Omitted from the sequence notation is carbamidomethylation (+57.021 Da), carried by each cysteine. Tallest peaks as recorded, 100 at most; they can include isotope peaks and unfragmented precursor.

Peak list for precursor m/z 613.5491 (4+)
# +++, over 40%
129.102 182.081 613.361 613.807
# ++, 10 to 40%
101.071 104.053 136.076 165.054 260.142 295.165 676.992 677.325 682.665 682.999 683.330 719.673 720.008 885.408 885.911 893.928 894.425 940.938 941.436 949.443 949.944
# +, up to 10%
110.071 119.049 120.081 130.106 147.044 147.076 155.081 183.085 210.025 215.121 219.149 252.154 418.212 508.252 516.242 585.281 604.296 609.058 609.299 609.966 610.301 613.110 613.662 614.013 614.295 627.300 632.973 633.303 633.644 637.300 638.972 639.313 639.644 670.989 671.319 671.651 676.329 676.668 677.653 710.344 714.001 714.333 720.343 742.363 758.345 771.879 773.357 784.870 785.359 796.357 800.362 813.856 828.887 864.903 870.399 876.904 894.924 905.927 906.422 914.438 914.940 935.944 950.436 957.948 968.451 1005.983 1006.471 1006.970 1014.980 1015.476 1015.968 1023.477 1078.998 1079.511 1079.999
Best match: MKSAIGEGMTRKDHADVSNQLY
Reliability: secure, 99%
Alternative assignments: nothing close
Chemical formula: C102H167N31O35S2 | Intensity explained: 38% | Bonds covered: 10 of 21
Labelled peaks: y1 (182.081); y2 (295.165); b2 (260.142); b4 (418.212); b10 (1006.471); b14 2+ (771.879); b16 2+ (864.903); b17 2+ (914.438); b17 3+ (609.966); b18 2+ (957.948); b18 3+ (638.972); b19 2+ (1014.980); b19 3+ (676.992); b20 2+ (1078.998); b20 3+ (719.673); b17-NH3 2+ (905.927); b18-NH3 2+ (949.443); b19-H2O 2+ (1005.983); precursor-NH3 4+ (609.299); imm. Q (101.071); imm. M (104.053); imm. H (110.071); imm. Y (136.076); y1 isotope (183.085); b17 3+ isotope (610.301); b19 3+ isotope (677.325); b19 3+ 2nd isotope (677.653); b20 3+ isotope (720.008); b20 3+ 2nd isotope (720.343); b17-NH3 2+ isotope (906.422); b17 2+ isotope (914.940); b18-NH3 2+ isotope (949.944); b19 2+ isotope (1015.476)

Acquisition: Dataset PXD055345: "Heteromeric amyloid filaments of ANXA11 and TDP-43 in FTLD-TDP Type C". The sample was obtained from Homo sapiens. Digested with chymotrypsin. MS/MS on Q Exactive Plus, fragmentation by HCD.